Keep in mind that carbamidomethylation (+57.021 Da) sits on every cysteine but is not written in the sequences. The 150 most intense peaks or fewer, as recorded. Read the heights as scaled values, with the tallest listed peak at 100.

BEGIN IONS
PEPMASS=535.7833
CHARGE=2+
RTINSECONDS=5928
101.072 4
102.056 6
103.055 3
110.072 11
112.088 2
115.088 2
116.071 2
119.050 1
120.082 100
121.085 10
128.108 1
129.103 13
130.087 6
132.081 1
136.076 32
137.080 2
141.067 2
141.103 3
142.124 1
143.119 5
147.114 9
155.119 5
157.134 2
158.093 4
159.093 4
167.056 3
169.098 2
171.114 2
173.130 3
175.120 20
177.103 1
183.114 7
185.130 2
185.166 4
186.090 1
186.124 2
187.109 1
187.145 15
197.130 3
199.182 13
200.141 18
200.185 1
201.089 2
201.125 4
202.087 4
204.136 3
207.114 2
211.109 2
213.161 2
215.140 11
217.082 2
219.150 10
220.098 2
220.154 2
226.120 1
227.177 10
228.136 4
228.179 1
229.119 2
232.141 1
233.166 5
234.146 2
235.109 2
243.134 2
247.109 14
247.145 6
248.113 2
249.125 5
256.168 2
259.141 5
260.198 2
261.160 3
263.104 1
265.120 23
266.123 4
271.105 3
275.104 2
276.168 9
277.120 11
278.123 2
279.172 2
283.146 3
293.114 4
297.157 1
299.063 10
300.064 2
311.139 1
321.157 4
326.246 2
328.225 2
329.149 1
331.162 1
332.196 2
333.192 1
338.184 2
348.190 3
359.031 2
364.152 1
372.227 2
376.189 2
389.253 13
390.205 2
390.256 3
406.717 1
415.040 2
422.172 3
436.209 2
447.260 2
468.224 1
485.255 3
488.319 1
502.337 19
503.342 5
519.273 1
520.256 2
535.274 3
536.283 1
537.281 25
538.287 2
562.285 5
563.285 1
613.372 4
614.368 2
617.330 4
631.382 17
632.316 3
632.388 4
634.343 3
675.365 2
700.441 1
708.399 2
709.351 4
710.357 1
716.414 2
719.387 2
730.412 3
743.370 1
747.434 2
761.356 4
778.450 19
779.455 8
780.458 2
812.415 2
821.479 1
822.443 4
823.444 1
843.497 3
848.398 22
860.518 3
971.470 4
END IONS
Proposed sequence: EYFELLTR
How sure: 99%
Runners-up: none
Modifications: none | Chemical formula: C50H75N11O15 | Theoretical neutral mass: 1069.5444 Da | Explained intensity: 52% | Cleavages seen: 6 of 7 | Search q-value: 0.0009 | From protein: ATP synthase assembly factor FMC1, mitochondrial (CAALFM_C109620CA, Q5APE0) | Protein positions: 121-128 | Species: Candida albicans | Precursor neutral mass: 1069.552 Da | Stretches of unproven order: E1-Y2
Marked peaks:
102.056  a1
112.088  imm R-17
120.082  imm F
121.085  imm F iso1
136.076  imm Y
137.080  imm Y iso1
158.093  y1-17
175.120  y1
187.145  internal LT-28
197.130  internal LT-18
199.182  internal LL-28
200.185  internal LL-28 iso1
215.140  internal LT
227.177  internal LL
228.179  internal LL iso1
243.134  internal EL
249.125  internal FE-28
259.141  y2-17
265.120  a2
266.123  a2 iso1
275.104  b2-18
276.168  y2
277.120  internal FE
278.123  internal FE iso1
283.146  internal YF-28
293.114  b2
311.139  internal YF
328.225  internal LLT
372.227  y3-17
389.253  y3
390.205  internal FEL
390.256  y3 iso1
422.172  b3-18
502.337  y4
503.342  y4 iso1
613.372  y5-18
631.382  y5
632.388  y5 iso1
778.450  y6
779.455  y6 iso1
780.458  y6 iso2
Looks chimeric with: VFLFDVNSK [z=2] - y1 147.114, y2 234.146, b2 247.145, y3 348.190, y4 447.260, y5 562.285, y6 709.351, y7 822.443

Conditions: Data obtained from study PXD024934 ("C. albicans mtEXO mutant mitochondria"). The sample was taken from Candida albicans. Recorded for this sample: material: isolated mitochondria; extract: FASP trypsin digest. Digestion: trypsin. Instrument used: LTQ Orbitrap Elite. Fragmentation used: HCD.